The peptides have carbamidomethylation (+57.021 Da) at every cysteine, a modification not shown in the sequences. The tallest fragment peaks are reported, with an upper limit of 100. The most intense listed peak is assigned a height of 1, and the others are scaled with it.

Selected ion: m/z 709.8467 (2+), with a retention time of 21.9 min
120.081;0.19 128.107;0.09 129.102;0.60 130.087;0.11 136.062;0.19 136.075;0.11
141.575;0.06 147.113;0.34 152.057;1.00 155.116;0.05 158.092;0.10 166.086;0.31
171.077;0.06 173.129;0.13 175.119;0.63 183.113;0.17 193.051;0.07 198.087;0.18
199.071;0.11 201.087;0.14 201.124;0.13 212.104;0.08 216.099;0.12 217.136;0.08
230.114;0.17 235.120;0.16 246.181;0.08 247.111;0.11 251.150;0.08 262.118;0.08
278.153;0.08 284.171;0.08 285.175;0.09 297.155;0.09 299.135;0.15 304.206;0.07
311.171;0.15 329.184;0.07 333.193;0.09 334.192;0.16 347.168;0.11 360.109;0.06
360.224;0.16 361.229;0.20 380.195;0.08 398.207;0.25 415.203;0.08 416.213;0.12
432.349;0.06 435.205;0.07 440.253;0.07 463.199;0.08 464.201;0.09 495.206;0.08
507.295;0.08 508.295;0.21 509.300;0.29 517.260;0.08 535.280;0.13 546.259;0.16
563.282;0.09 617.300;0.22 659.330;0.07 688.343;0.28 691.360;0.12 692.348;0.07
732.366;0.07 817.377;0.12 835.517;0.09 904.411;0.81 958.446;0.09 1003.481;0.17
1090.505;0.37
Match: VTQSVSEAAAQGDR - 0.99
Formula: C56H95N19O24; Mass error: -0.6 ppm; Intensity explained: 34%; Cleavages seen: 10 of 13; From protein: Transcription elongation factor GreB (greB, B4EZJ2); Residues: 30-43; Protein's organism: Proteus mirabilis; Measured neutral mass: 1417.679 Da; Residues the ladder does not order: V1-T2, A10-Q11, G12-D13
What each peak is: {"y1-NH3": 158.092, "a2": 173.129, "y1": 175.119, "b2-H2O": 183.113, "b2": 201.124, "b3-H2O": 311.171, "b3": 329.184, "y3": 347.168, "b4-H2O": 398.207, "b4": 416.213, "y5": 546.259, "y6": 617.300, "y7": 688.343, "y8": 817.377, "y9": 904.411, "y10": 1003.481, "y11": 1090.505}

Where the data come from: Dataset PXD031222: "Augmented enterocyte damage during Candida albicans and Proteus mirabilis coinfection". Organisms in this study: Candida albicans and Proteus mirabilis HI4320. Sample conditions: strain: HI4320; medium: KBM cell culture medium; treatment: none (unconditioned medium); time: 5 h. enzyme=trypsin. Mass spectrometer used: Q Exactive HF.